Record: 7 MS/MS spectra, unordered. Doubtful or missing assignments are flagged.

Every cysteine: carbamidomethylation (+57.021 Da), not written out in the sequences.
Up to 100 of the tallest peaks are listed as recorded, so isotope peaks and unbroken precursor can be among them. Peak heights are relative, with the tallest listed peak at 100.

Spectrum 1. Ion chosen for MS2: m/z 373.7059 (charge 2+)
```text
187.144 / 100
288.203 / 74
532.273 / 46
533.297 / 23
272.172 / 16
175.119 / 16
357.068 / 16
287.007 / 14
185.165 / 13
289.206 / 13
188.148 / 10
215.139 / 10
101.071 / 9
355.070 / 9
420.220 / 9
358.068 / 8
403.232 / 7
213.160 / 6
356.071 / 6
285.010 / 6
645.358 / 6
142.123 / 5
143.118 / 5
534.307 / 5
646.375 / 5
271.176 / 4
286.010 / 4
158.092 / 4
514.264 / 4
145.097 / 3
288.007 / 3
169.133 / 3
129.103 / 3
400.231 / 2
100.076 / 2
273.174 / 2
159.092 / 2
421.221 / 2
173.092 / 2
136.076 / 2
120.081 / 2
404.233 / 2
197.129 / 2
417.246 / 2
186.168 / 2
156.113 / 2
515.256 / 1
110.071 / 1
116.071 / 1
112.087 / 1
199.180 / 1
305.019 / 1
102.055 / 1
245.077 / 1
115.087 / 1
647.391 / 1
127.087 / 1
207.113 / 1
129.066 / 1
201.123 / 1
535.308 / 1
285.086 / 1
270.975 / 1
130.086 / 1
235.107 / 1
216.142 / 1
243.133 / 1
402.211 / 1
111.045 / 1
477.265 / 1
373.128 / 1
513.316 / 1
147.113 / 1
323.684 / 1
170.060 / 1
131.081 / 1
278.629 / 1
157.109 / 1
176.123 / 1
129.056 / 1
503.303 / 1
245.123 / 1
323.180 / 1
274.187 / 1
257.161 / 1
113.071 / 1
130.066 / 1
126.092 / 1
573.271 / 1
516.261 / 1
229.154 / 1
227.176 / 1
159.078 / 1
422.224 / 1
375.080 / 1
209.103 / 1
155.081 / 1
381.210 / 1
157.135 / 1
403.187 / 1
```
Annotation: none made
Possible sequences: unknown
Observed mass: 745.397 Da

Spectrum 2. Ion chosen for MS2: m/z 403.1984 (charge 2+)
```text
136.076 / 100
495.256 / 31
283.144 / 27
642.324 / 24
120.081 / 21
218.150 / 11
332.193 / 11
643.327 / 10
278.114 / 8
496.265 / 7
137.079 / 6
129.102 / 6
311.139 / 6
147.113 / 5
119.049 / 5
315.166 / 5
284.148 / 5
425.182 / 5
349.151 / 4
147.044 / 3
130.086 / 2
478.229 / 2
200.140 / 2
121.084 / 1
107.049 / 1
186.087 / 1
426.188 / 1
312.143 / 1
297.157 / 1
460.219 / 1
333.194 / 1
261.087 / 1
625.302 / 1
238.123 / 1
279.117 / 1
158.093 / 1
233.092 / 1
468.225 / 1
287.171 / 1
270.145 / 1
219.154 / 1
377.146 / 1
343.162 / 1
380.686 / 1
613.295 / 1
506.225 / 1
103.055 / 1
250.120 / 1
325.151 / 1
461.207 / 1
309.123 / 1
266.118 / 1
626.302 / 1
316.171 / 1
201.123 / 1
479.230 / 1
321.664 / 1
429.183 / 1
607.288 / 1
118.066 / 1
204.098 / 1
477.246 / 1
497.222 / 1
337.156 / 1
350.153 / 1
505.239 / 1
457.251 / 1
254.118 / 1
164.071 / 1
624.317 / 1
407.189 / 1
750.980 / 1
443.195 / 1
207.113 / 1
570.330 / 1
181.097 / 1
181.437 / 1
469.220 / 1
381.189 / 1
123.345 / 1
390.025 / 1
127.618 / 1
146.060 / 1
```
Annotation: none made
Possible sequences: none found
Observed mass: 804.382 Da

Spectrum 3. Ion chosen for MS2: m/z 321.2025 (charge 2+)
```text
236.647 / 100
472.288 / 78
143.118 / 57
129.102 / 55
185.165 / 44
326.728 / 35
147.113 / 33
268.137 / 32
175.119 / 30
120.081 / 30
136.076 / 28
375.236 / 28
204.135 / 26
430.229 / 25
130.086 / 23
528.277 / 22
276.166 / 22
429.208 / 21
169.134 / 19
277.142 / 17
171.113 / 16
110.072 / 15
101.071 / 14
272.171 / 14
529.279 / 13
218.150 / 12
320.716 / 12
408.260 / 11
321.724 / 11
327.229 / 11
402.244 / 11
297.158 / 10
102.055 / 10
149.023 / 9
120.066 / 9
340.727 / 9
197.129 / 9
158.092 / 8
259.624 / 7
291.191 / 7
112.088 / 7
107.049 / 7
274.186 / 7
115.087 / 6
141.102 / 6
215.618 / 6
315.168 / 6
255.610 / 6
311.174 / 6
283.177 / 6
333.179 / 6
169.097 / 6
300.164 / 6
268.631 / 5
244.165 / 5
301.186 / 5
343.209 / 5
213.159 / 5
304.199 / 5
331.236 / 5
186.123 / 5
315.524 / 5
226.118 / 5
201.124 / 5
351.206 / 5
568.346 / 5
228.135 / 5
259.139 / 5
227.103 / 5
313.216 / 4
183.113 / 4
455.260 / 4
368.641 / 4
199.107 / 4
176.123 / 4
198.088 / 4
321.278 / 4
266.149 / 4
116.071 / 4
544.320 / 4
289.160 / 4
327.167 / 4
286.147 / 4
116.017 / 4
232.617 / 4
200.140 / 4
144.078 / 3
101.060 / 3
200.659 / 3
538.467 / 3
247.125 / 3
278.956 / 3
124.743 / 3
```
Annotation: none made
Possible sequences: unassigned
Observed mass: 640.390 Da

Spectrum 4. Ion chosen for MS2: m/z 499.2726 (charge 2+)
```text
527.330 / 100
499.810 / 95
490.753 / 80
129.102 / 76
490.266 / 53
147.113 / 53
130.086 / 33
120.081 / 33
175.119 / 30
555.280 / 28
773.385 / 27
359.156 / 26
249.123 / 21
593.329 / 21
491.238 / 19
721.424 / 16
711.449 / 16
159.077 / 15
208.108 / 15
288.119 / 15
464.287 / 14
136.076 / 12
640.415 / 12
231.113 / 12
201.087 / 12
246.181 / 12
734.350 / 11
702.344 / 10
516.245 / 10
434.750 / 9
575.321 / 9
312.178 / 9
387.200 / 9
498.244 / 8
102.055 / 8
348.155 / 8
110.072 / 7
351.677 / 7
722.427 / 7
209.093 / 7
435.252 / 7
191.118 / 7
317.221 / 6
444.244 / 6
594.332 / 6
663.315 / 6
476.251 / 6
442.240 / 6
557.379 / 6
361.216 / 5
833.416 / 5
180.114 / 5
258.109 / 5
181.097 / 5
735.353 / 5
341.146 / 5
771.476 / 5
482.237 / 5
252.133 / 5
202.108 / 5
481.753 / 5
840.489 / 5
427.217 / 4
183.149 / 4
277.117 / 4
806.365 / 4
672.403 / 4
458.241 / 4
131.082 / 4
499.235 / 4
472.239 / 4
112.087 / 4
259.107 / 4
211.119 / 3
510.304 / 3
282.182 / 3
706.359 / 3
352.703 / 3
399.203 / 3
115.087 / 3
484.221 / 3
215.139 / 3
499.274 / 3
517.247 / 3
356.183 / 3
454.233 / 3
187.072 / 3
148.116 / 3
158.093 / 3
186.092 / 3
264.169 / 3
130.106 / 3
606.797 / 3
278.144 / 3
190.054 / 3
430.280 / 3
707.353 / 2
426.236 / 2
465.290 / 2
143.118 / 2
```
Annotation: 147.113 -> y1 +K | 246.181 -> y2 +V | 317.221 -> y3 +A | 464.287 -> y4 +F | 593.329 -> y5 +E | 721.424 -> y6 +K | 361.216 -> y6^2 | 434.750 -> y7^2 +F | 277.117 -> b2 +EF | 129.102 -> y1-18 | 130.086 -> y1-17 | 575.321 -> y5-18 | 352.703 -> y6-17^2 | 426.236 -> y7-17^2 | 259.107 -> b2-18 | 387.200 -> b3-18 | 516.245 -> b4-18 | 663.315 -> b5-18 | 734.350 -> b6-18 | 833.416 -> b7-18 | 102.055 -> a1 | 249.123 -> a2 | 490.266 -> p-18^2 | 490.753 -> p-17^2 | 499.274 -> p^2 | 348.155 -> int(EFA) | 476.251 -> int(KEFA) | 120.081 -> F immonium | 130.106 -> y1-18 M+1 | 148.116 -> y1 M+1 | 435.252 -> y7^2 M+1 | 465.290 -> y4 M+1 | 517.247 -> b4-18 M+1 | 594.332 -> y5 M+1 | 722.427 -> y6 M+1 | 735.353 -> b6-18 M+1
Possible sequences:
* EFKEFAVK [very high, 98%]
Modifications: none
Explained intensity: 46%
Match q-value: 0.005
Observed mass: 996.531 Da

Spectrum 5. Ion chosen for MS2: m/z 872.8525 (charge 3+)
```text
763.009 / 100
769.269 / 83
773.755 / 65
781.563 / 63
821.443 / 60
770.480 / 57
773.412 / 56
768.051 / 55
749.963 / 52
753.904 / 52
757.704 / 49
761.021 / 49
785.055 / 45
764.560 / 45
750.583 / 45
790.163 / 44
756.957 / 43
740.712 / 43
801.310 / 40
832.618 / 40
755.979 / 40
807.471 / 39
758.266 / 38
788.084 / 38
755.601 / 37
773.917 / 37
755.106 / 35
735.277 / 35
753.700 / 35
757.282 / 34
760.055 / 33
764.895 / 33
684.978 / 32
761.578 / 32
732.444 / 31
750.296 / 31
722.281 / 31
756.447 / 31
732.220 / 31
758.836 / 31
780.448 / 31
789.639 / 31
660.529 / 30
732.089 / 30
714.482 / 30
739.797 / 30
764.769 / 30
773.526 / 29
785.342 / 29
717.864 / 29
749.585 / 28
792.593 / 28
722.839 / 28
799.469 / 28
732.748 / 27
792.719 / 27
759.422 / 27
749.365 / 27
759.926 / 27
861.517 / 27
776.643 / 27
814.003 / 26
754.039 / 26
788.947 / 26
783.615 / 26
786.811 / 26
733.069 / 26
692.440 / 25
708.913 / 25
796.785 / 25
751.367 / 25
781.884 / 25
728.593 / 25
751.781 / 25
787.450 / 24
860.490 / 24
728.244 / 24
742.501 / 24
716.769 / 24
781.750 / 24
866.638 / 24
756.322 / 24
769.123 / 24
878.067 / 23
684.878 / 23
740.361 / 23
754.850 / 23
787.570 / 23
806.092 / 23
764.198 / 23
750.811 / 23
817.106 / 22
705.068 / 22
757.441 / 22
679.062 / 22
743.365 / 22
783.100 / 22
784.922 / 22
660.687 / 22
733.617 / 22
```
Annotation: none made
Possible sequences: no reliable match
Observed mass: 2615.536 Da

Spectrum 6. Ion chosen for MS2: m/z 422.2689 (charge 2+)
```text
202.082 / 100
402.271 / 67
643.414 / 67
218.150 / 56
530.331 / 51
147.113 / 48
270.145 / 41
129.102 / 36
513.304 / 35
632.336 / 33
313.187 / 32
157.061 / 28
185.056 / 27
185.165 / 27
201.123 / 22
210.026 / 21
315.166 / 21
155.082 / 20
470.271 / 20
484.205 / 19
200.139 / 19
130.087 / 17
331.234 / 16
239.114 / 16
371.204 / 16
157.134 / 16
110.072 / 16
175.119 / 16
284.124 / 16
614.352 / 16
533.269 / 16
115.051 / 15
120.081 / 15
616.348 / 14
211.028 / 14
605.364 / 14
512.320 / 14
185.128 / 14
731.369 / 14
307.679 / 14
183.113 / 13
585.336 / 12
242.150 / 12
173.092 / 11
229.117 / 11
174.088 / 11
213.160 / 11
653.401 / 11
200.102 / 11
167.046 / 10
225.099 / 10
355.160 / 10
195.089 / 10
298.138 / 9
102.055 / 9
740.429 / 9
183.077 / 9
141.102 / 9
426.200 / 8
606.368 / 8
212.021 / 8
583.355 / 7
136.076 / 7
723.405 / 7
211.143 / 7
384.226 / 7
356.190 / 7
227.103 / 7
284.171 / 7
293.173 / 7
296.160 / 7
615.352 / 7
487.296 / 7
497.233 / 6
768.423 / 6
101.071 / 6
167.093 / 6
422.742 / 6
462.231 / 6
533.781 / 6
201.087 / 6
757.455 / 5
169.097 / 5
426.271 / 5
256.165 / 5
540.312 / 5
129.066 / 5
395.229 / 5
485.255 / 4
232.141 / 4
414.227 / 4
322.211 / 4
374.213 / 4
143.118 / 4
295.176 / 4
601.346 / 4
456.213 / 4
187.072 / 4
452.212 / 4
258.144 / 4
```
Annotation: 147.113 -> y1 +K | 218.150 -> y2 +A | 331.234 -> y3 +L | 530.331 -> y5 +AQ | 643.414 -> y6 +I | 322.211 -> y6^2 | 201.123 -> b2 +LS | 513.304 -> b5 +IAQ | 129.102 -> y1-18 | 130.087 -> y1-17 | 200.139 -> y2-18 | 183.113 -> b2-18 | 313.187 -> int(IAQ) | 384.226 -> int(AQLA) | 426.271 -> int(IAQL) | 101.071 -> Q immonium
Possible sequences:
* LSIAQLAK [low, 60%]
* anything else [low, 40%]
Observed mass: 842.523 Da

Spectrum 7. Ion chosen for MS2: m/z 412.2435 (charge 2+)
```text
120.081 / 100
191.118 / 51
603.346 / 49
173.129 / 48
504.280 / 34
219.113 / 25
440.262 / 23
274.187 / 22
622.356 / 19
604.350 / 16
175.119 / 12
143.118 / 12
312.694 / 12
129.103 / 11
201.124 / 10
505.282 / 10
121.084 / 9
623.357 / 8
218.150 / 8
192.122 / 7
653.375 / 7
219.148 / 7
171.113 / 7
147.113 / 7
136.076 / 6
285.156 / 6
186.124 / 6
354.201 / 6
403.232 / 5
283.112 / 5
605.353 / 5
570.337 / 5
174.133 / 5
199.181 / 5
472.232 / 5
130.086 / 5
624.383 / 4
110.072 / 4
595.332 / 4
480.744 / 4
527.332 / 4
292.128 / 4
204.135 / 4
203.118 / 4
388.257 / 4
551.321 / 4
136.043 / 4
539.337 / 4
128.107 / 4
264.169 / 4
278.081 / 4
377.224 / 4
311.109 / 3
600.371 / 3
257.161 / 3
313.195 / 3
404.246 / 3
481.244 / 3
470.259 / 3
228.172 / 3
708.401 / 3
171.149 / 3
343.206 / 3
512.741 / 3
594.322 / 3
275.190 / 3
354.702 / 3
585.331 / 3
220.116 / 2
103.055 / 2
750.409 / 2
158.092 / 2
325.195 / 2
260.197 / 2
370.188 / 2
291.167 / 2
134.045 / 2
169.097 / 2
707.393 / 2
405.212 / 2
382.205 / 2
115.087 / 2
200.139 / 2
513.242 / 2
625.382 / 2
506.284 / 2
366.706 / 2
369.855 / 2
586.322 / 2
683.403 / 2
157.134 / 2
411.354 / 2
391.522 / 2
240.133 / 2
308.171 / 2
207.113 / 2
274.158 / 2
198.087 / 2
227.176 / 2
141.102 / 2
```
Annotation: 343.206 -> y3 +ARP | 440.262 -> y4 +P | 539.337 -> y5 +V | 653.375 -> y6 +N | 171.113 -> b2 +GL | 285.156 -> b3 +N | 143.118 -> a2 | 257.161 -> a3 | 403.232 -> p-18^2
Possible sequences:
* GLNVPARP [low, 45%]
* SIAYGIAK as its M+1 isotope [very low, 20%]
* anything else [very low, 35%]
More than one sequence is compatible with the scan.
Observed mass: 822.472 Da

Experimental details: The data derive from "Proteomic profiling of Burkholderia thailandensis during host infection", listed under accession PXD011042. The study's record names Homo sapiens and Burkholderia thailandensis. The study applies BONCAT labelling (azidonorleucine incorporated through an engineered methionyl-tRNA synthetase, then biotin click chemistry and streptavidin enrichment) to Burkholderia thailandensis. It profiles the bacterial proteome during infection of A549 human lung epithelial cells and compares it with bacterial monoculture in LB. Input lysates and enriched eluates were analysed, with three biological replicates per condition for the quantitative comparison. Click reaction with biotin-alkyne and streptavidin enrichment; short SDS-PAGE lane cut into 10 bands, in-gel trypsin digestion; nanoLC C18 coupled to Q Exactive, data-dependent top-15, label-free spectral counting. Protease for the digest: trypsin. Instrument for these spectra: Q Exactive.